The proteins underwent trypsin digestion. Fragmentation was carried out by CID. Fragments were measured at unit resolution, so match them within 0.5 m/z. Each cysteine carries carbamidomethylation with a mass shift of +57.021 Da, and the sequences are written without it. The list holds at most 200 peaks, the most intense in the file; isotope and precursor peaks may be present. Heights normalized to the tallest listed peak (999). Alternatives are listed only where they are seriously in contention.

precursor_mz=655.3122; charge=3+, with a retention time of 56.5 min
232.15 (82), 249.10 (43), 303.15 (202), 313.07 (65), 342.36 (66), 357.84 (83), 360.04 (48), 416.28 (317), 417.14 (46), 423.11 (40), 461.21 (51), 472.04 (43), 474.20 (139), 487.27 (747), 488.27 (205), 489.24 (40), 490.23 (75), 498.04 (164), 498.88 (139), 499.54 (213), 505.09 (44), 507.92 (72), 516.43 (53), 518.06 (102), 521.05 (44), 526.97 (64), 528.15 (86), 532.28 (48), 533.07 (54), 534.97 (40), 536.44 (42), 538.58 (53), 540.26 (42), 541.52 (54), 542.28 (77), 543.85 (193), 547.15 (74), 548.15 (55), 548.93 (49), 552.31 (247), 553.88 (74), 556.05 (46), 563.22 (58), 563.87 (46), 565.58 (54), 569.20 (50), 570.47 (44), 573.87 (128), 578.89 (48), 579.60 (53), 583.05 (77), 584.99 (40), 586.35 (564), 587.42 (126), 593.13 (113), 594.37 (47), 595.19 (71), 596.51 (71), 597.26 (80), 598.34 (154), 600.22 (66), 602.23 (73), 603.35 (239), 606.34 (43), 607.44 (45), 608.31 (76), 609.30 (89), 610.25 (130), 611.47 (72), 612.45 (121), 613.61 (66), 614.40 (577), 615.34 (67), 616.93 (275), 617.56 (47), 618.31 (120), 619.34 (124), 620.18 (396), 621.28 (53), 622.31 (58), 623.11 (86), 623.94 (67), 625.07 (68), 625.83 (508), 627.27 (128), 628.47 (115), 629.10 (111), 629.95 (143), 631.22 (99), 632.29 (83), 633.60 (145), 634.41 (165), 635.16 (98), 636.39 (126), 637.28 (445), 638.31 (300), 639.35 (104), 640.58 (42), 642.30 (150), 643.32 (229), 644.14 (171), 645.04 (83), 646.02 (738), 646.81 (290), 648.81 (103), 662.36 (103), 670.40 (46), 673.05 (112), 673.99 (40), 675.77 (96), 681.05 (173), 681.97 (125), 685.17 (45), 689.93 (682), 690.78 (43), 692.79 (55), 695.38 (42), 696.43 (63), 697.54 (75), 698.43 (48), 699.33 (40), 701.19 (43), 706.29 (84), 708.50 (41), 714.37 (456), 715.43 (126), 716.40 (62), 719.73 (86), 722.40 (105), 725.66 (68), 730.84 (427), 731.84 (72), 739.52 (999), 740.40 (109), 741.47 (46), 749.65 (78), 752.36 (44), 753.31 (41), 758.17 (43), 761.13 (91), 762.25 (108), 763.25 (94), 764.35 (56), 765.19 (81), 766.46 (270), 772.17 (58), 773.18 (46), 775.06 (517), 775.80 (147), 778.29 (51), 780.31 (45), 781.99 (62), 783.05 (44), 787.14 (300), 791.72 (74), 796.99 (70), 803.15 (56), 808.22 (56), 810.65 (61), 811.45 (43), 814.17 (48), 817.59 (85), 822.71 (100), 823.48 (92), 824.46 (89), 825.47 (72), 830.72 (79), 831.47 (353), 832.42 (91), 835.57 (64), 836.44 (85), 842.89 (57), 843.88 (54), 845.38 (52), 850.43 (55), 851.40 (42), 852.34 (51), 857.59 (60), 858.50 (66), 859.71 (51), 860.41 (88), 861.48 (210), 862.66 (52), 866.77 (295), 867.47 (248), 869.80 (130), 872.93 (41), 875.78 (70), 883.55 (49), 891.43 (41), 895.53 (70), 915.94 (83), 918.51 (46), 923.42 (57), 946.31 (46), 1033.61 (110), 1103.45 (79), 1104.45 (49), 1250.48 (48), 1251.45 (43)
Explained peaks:
232.15	y2
303.15	y3
416.28	y4
487.27	y5
586.35	y6
714.37	y7
357.84	y7++
861.48	y8
629.95	y12++
706.29	b5
1103.45	b9
552.31	b9++
1250.48	b10
625.83	b10++
689.93	b11++
739.52	b12++
775.06	b13++
831.47	b14++
528.15	b4-H2O
417.14	y4 isotope
488.27	y5 isotope
587.42	y6 isotope
715.43	y7 isotope
862.66	y8 isotope
1104.45	b9 isotope
1251.45	b10 isotope
Putative peptide: FFHNCPDNAFQVALAGR
Reliability: almost certain
Mods: only the fixed ones; Chemical formula: C88H126N26O24S; Matched intensity: 29%; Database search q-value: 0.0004; Precursor neutral mass: 1962.915 Da